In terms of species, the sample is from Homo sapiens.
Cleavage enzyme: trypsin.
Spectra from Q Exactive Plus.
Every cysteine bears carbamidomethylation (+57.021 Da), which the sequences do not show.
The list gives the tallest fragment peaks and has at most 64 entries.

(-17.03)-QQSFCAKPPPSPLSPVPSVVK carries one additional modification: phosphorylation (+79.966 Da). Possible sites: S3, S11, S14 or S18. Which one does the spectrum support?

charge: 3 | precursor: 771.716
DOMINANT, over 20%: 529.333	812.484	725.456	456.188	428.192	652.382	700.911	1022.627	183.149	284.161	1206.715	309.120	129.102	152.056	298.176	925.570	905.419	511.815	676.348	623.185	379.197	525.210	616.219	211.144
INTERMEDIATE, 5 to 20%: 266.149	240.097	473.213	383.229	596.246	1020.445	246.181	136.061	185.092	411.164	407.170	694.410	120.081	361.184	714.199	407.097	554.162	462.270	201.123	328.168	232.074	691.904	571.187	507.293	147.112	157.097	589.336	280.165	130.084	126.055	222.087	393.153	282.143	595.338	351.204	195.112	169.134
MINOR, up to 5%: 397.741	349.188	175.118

The ions y13(2+) at 652.382, y14(2+) at 700.911 and y12 at 1206.715 fit S3 and not S11. The ions y13(2+) at 652.382, y14(2+) at 700.911 and y8 at 812.484 fit S3 and not S14. When tested against y5 at 529.333, y7 at 725.456 and y8 at 812.484, the placement at S3 holds and the placement at S18 does not. The modification sits at S3, so the peptide is (-17.03)-QQS(+79.97)FCAKPPPSPLSPVPSVVK.

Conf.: secure
Annotation: imm(F) at 120.081, y1-H2O at 129.102, y1-NH3 at 130.084, y1 at 147.112, int. PS-CO at 157.097, int. PL-CO at 183.149, int. PS at 185.092, int. PP at 195.112, int. LS at 201.123, int. PL at 211.144, b2-H2O at 222.087, int. CA at 232.074, b2 at 240.097, y2 at 246.181, int. SPV-H2O at 266.149, int. SPL-H2O at 280.165, int. PPS at 282.143, int. SPV at 284.161, int. SPL at 298.176, b3-H3PO4 at 309.120, int. PPPS at 379.197, int. VPSV at 383.229, y8-H2O(2+) at 397.741, b3 at 407.097, b4-H3PO4 at 456.188, y10(2+) at 511.815, y5 at 529.333, b4 at 554.162, int. PPPSPL at 589.336, y12-NH3(2+) at 595.338, b5-H3PO4 at 616.219, y13(2+) at 652.382, y14-H2O(2+) at 691.904, y14(2+) at 700.911, b5 at 714.199, y7 at 725.456, y8 at 812.484, y9 at 925.570, y10 at 1022.627, y12 at 1206.715